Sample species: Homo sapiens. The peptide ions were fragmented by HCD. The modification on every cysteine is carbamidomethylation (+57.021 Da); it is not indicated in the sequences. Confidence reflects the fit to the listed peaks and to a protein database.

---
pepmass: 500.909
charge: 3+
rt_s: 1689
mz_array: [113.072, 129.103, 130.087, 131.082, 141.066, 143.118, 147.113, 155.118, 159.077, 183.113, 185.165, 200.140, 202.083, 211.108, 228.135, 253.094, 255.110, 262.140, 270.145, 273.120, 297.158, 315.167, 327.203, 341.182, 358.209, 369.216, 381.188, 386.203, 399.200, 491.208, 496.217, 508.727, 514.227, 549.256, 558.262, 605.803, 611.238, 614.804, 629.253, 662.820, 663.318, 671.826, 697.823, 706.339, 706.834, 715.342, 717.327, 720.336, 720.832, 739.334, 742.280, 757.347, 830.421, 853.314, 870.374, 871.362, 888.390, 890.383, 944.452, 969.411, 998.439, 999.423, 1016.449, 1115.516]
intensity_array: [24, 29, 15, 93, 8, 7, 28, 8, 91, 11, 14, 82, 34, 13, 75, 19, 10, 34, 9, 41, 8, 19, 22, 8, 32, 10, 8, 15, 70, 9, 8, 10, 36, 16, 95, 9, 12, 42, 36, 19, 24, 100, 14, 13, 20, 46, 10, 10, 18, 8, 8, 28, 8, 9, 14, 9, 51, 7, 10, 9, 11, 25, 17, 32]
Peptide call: ASNIVQMKDDHDK, confident
Mods: none
Molecular formula: C61H101N19O23S
Matched intensity: 87%
Protein match: Proteasome subunit beta type-2 (PSMB2, P49721)
Residues: 22-34
Order not shown by the fragments: none
Assignments:
671.83,y11²⁺
558.26,y9²⁺
131.08,a2
159.08,b2
200.14,int NI-CO
228.14,int NI
399.20,y3
888.39,y7
715.34,y12²⁺
614.80,y10²⁺
273.12,b3
629.25,y5
514.23,y4
262.14,y2
202.08,int SN
358.21,a4
1115.52,y9
129.10,y1-H2O
757.35,y6
147.11,y1
999.42,y8-NH3
663.32,y11-NH3²⁺
327.20,int NIV
706.83,y12-NH3²⁺
253.09,int DH
662.82,y11-H2O²⁺
315.17,int SNI
1016.45,y8
549.26,y9-H2O²⁺
130.09,y1-NH3
386.20,b4
870.37,y7-H2O
706.34,y12-H2O²⁺
611.24,y5-H2O
998.44,y8-H2O
508.73,y8²⁺
255.11,b3-H2O
871.36,y7-NH3
605.80,y10-H2O²⁺
381.19,y3-H2O
496.22,y4-H2O
141.07,b2-H2O
739.33,y6-H2O
297.16,int SNI-H2O